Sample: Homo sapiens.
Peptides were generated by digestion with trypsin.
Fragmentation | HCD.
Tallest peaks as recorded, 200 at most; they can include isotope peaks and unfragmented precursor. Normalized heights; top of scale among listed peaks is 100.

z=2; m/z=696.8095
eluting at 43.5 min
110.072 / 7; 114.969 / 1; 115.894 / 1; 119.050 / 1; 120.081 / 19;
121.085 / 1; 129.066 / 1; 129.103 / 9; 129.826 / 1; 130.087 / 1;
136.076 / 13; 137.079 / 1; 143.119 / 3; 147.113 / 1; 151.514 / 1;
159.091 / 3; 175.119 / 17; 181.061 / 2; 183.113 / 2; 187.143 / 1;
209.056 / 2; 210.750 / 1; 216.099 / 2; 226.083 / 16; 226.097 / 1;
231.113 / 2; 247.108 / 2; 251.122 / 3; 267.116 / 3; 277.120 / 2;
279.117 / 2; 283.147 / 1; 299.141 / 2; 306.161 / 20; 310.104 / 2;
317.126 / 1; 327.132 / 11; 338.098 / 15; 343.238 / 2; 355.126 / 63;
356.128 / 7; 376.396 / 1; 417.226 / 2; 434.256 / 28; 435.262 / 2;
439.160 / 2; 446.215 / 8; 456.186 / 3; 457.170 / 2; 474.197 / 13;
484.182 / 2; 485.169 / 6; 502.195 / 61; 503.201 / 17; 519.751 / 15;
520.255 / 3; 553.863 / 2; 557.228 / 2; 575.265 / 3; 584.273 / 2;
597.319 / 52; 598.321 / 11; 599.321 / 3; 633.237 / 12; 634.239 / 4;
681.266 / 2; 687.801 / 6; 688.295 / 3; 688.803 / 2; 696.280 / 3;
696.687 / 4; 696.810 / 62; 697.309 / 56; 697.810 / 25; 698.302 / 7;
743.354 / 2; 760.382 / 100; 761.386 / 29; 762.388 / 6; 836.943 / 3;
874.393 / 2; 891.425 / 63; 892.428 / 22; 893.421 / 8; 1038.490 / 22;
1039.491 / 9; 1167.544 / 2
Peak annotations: 120.081 is immonium F, 121.085 is immonium F iso1, 136.076 is immonium Y, 137.079 is immonium Y iso1, 175.119 is y1+, 209.056 is b2-NH3+, 226.083 is b2+, 251.122 is internal FM-CO, 277.120 is internal EF, 279.117 is internal FM, 306.161 is y2+, 327.132 is a3+, 338.098 is b3-NH3+, 355.126 is b3+, 356.128 is b3+ iso1, 417.226 is y3-NH3+, 434.256 is y3+, 435.262 is y3+ iso1, 446.215 is y6++, 474.197 is a4+, 484.182 is b4-H2O+, 485.169 is b4-NH3+, 502.195 is b4+, 503.201 is b4+ iso1, 519.751 is y7++, 520.255 is y7++ iso1, 575.265 is y8-H2O++, 584.273 is y8++, 597.319 is y4+, 598.321 is y4+ iso1, 599.321 is y4+ iso2, 633.237 is b5+, 634.239 is b5+ iso1, 687.801 is prec-H2O++, 696.810 is prec++, 697.309 is prec++ iso1, 697.810 is prec++ iso2, 743.354 is y5-NH3+, 760.382 is y5+, 761.386 is y5+ iso1, 762.388 is y5+ iso2, 874.393 is y6-NH3+, 891.425 is y6+, 892.428 is y6+ iso1, 1038.490 is y7+, 1039.491 is y7+ iso1, 1167.544 is y8+
First choice: [Gln->pyro-Glu]-QNEFMYYKMR
Confidence in the match: 0.99
Alternative assignments: nothing close
Mods: cyclisation to pyroglutamate on the N-terminus
Monoisotopic mass: 1391.6002 Da
Precursor error: +3.0 ppm
Backbone bonds with an ion: 8 of 9
Protein: Histone-lysine N-methyltransferase SMYD1 (SMYD1, Q8NB12)
Residues: 453-462
Taxon: Homo sapiens
Stretches of unproven order: Q1-N2